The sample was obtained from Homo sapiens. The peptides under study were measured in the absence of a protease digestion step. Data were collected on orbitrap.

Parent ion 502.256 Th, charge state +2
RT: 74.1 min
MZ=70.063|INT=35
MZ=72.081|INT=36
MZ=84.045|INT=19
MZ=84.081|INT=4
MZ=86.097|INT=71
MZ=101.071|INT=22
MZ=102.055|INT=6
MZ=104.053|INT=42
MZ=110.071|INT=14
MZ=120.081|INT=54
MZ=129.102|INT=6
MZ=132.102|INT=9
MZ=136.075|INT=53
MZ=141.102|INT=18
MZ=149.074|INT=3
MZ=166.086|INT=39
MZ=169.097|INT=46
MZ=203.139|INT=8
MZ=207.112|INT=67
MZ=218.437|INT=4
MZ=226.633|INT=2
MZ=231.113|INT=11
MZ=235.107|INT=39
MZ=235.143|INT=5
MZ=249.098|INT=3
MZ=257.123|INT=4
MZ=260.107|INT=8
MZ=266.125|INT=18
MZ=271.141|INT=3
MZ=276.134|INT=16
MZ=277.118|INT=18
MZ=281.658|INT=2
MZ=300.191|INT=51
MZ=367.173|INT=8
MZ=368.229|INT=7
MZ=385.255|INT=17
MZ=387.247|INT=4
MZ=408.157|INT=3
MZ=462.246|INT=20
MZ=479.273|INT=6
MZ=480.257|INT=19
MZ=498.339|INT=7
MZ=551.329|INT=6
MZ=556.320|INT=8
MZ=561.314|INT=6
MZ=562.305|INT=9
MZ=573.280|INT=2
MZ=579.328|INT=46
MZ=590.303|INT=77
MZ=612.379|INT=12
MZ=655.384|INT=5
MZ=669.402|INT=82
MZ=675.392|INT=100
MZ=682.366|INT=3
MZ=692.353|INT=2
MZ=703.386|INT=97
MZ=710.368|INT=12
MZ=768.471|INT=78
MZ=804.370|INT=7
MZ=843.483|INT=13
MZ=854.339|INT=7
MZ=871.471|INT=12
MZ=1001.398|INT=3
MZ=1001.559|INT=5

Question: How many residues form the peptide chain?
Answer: The peptide is 8 residues long.

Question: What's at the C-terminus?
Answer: Phenylalanine, F.

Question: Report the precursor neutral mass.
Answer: Evaluating 2 × (m/z − 1.00728) gives 1002.497 Da.

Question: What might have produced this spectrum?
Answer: HQTIVMQF (high, 99%)

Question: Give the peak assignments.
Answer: imm L/I = 86.097, imm F = 120.081, b5+ = 579.328, imm M = 104.053, y1+ = 166.086, imm V = 72.081, imm Q = 101.071, b4-H2O+ = 462.246, imm Q-NH3 = 84.045, b4+ = 480.257, b2+ = 266.125, y2-NH3+ = 277.118, y2-H2O+ = 276.134, imm H = 110.071, b6+ = 710.368, b5-NH3+ = 562.305, b3+ = 367.173, a5+ = 551.329, b5-H2O+ = 561.314, b2-NH3+ = 249.098, y3-NH3+ = 408.157, a6+ = 682.366, b6-H2O+ = 692.353